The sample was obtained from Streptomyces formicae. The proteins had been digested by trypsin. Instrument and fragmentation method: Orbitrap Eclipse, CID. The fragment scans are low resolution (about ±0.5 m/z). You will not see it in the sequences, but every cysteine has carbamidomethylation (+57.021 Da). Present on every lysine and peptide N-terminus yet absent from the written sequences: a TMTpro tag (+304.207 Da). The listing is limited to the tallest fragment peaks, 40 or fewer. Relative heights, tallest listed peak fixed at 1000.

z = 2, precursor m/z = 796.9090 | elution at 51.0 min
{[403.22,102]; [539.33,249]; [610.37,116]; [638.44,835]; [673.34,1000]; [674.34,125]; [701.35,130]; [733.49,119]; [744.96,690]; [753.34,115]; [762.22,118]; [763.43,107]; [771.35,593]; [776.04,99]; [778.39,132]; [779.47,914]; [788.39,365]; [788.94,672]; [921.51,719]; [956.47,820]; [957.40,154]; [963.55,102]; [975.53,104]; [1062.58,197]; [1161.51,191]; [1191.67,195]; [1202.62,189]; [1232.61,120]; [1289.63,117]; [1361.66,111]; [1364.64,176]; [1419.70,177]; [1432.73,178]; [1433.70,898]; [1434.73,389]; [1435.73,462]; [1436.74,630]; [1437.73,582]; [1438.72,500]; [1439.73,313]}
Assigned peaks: [(403.22, "y3 +NNR"), (733.49, "b4"), (788.39, "prec-H2O²⁺")]
Top hit: GAWNTGAVENNR [low, 40%]; another sequence or form [low, 60%]
Neutral mass: 1591.803 Da